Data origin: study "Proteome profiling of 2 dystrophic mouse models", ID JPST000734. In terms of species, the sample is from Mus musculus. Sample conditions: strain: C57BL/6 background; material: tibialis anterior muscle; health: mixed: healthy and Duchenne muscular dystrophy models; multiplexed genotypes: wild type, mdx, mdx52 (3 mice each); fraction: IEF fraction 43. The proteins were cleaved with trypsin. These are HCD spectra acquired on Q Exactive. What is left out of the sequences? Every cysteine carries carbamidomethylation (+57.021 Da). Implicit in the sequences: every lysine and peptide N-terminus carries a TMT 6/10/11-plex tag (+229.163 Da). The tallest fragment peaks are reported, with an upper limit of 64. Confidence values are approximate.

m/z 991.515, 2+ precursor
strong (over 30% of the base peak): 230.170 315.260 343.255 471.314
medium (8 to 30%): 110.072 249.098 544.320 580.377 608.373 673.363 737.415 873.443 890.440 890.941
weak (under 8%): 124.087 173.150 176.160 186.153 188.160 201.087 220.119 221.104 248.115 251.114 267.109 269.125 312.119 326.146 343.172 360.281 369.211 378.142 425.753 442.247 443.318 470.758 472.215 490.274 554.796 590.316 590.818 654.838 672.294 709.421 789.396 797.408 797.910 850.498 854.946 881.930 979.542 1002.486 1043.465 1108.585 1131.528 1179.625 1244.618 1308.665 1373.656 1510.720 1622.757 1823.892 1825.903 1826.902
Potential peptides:
1) IQHELEEAEERADIA [45%]
2) LQHELEEAEERADIA [45%]
These differ only by I and L, which have the same mass.
Observed mass: 1981.015 Da
Fragment assignments for the first candidate:
b1 343.255
b2 471.314
b3 608.373
b4 737.415
b5 850.498
b6 979.542
b7 1108.585
b7^2 554.796
b8 1179.625
b8^2 590.316
b9 1308.665
b9^2 654.838
b11^2 797.408
b13^2 890.440
b13-17^2 881.930
a1 315.260
a2 443.318
a3 580.377
a4 709.421
EA internal 201.087
HE-18 internal 249.098
HE internal 267.109
RAD internal 343.172
ERAD internal 472.215
imm(H) 110.072
intact tag 230.170
b8^2 M+1 590.818
b11^2 M+1 797.910
b13^2 M+1 890.941